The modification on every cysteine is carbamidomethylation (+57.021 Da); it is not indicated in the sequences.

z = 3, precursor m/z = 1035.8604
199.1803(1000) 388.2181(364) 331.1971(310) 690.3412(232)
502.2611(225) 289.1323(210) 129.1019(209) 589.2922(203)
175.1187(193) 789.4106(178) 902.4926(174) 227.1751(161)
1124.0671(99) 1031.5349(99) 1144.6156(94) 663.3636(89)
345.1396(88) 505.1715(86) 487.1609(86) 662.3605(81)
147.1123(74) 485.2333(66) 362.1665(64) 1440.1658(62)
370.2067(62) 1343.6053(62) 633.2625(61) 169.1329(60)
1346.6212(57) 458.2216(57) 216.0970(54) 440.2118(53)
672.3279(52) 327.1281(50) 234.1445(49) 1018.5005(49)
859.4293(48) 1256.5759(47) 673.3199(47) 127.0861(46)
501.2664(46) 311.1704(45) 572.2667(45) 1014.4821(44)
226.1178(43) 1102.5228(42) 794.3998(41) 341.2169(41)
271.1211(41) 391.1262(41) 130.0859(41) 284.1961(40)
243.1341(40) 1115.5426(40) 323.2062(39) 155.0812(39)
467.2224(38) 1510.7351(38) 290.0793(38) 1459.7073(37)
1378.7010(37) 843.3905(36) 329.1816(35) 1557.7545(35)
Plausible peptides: {"IIGGTECKPHSRPYMAYLEIVTSNGPSK": "near certain"}
Mods: only the fixed ones
Chemical formula: C136H217N37O42S2
Precursor error: +5.5 ppm
Protein match: Chymase (CMA1, P23946)
Position in protein: 22-49
Taxon: Homo sapiens
Observed mass: 3104.559 Da
Assigned peaks: {"internal GP-CO": 127.0861, "y1-H2O": 129.1019, "y1-NH3": 130.0859, "y1": 147.1123, "internal GP": 155.0812, "a2": 199.1803, "internal GGT": 216.0970, "b2": 227.1751, "y2": 234.1445, "internal LE": 243.1341, "b3": 284.1961, "internal CK": 289.1323, "internal EC": 290.0793, "b4-H2O": 323.2062, "internal IGGT": 329.1816, "y3": 331.1971, "b4": 341.2169, "internal GGTE": 345.1396, "y4-H2O": 370.2067, "y4": 388.2181, "internal TEC": 391.1262, "y5-NH3": 485.2333, "y5": 502.2611, "y6-NH3": 572.2667, "y6": 589.2922, "y7-H2O": 672.3279, "y7-NH3": 673.3199, "y7": 690.3412, "y8": 789.4106, "b8": 859.4293, "y9": 902.4926, "y10": 1031.5349, "b19^2": 1102.5228, "y20-NH3^2": 1115.5426, "y20^2": 1124.0671, "y11": 1144.6156}

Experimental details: The origin of the sample is Homo sapiens. Experimental condition: clinical group: histologically normal; time: adult; material: rectum; extract: basic reversed-phase peptide fractionation; method: basic reversed-phase fractionation, LTQ Orbitrap Elite; fraction: 05. MS/MS fragmentation: HCD.